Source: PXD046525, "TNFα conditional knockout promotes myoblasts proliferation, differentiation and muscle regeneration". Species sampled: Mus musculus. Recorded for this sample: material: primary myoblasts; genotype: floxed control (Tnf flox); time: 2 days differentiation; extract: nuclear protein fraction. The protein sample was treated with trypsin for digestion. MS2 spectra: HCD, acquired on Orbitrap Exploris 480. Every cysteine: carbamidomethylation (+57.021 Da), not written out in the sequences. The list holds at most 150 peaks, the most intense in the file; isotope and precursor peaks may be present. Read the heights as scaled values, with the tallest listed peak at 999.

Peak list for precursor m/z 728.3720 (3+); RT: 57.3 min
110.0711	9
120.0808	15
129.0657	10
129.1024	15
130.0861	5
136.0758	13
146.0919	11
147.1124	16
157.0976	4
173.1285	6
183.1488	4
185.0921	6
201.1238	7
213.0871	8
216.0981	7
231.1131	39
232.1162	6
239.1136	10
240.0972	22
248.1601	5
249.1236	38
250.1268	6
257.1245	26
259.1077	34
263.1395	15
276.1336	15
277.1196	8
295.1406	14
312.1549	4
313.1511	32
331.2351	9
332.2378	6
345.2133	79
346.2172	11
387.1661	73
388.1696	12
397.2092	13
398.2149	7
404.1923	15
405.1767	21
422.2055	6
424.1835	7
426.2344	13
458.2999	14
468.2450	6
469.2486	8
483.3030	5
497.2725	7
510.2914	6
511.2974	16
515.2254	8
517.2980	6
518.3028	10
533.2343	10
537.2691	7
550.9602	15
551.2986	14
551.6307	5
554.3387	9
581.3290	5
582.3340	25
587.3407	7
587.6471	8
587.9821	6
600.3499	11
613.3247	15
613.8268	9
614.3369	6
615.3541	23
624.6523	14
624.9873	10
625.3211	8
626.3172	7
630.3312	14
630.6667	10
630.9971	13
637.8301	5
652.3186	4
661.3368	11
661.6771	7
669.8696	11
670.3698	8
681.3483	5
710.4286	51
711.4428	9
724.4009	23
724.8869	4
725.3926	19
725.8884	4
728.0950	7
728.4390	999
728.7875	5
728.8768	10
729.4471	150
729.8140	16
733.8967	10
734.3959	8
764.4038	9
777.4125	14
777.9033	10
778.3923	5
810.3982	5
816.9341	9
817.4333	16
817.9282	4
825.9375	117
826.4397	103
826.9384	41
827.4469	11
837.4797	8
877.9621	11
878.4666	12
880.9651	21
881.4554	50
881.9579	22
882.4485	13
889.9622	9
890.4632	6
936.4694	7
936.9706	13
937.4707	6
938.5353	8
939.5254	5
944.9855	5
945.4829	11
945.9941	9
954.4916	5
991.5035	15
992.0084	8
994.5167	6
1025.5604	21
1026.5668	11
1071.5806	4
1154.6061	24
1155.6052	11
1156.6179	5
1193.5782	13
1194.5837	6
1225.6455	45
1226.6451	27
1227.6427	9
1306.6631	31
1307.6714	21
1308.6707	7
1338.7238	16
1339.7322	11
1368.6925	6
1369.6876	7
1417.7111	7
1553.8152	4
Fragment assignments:
y1	147.1124
y2	248.1601
y3	345.2133
y4	458.2999
y5	587.3407
y6	724.4009
y7	837.4797
y8	938.5353
y9	1025.5604
y10	1154.6061
y11	1225.6455
y11++	613.3247
y12	1338.7238
y12++	669.8696
y13++	733.8967
y14	1553.8152
y14++	777.4125
y15++	825.9375
y16++	889.9622
b2	277.1196
b3	405.1767
b4	533.2343
y1-H2O	129.1024
y1-NH3	130.0861
y13-H2O++	724.8869
y13-NH3++	725.3926
y15-H2O++	816.9341
y15-NH3++	817.4333
y16-H2O++	880.9651
y16-NH3++	881.4554
y17-H2O++	944.9855
y17-NH3++	945.4829
b2-H2O	259.1077
b3-H2O	387.1661
b4-H2O	515.2254
a2	249.1236
internal PS-CO	157.0976
internal PS	185.0921
internal SQ	216.0981
internal QQ	257.1245
internal FQ	276.1336
internal QPS-H2O	295.1406
internal QPS	313.1511
internal FQQ	404.1923
internal PSQI	426.2344
internal PSQIA	497.2725
internal PSQIAE	626.3172
Imm-H	110.0711
Imm-F	120.0808
a2 isotope	250.1268
y3 isotope	346.2172
b3-H2O isotope	388.1696
y11++ isotope	613.8268
y12++ isotope	670.3698
y13-NH3++ isotope	725.8884
y13++ isotope	734.3959
y15-NH3++ isotope	817.9282
y15++ isotope	826.4397
y15++ 2nd isotope	826.9384
y15++ 3rd isotope	827.4469
y16-NH3++ isotope	881.9579
y16++ isotope	890.4632
y9 isotope	1026.5668
y10 isotope	1155.6052
y10 2nd isotope	1156.6179
y11 isotope	1226.6451
y11 2nd isotope	1227.6427
y12 isotope	1339.7322
Best match: EFQQPSQIAESTIHEIPTK, probability 99%
Modified residues: none
Chemical formula: C96H151N25O33
Monoisotopic mass: 2182.0906 Da
Error: +1.6 ppm
Share of listed intensity explained: 39%
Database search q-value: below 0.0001
Protein match: Centrosomal protein of 170 kDa (Cep170, Q6A065)
Taxon: Mus musculus
Order taken from the database: E1-F2